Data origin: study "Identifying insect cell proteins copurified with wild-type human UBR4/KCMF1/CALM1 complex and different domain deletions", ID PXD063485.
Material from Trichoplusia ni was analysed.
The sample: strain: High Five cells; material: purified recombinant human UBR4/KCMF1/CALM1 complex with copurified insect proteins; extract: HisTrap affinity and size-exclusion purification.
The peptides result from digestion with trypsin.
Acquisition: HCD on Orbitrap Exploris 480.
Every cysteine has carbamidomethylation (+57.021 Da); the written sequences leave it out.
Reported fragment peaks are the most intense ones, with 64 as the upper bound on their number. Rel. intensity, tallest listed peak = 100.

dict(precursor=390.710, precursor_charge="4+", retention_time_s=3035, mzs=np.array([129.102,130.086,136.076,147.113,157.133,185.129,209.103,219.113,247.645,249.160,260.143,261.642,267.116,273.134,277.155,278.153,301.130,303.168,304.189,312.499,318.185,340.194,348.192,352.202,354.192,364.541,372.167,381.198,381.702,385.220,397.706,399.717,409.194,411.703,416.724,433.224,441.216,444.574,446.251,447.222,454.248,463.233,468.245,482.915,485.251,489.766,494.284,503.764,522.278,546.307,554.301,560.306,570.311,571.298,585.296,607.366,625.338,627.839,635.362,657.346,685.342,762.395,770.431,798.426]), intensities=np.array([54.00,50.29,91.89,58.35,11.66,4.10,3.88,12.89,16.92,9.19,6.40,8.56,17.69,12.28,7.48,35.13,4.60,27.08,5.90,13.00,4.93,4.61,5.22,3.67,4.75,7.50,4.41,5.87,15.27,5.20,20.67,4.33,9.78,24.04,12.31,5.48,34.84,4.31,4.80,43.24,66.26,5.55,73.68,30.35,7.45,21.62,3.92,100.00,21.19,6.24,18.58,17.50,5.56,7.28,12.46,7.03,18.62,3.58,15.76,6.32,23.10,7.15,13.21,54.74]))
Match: IDRHLYHALYMK [99%]
Mods: none | Monoisotopic mass: 1558.8079 Da | From protein: Ribosomal protein L19 (LOC113496638, A0A7E5VTX2) | Location: 115-126 | Species: Trichoplusia ni | Observed mass: 1558.811 Da | Order not fixed by the main ion series: none
Annotation: 147.113: y1 | 278.153: y2 | 441.216: y3 | 554.301: y4 | 625.338: y5 | 762.395: y6 | 381.702: y6(2+) | 463.233: y7(2+) | 444.574: y10(3+) | 482.915: y11(3+) | 385.220: b3 | 522.278: b4 | 261.642: b4(2+) | 635.362: b5 | 318.185: b5(2+) | 798.426: b6 | 399.717: b6(2+) | 468.245: b7(2+) | 312.499: b7(3+) | 503.764: b8(2+) | 560.306: b9(2+) | 129.102: y1-H2O | 130.086: y1-NH3 | 260.143: y2-H2O | 494.284: a4 | 607.366: a5 | 770.431: a6 | 157.133: int AL-CO | 185.129: int AL | 209.103: int HA | 249.160: int LY-CO | 273.134: int YH-CO | 277.155: int LY | 301.130: int YH | 348.192: int ALY | 372.167: int YHA | 409.194: int DRH | 485.251: int LYHA | 570.311: int RHLY | 136.076: imm Y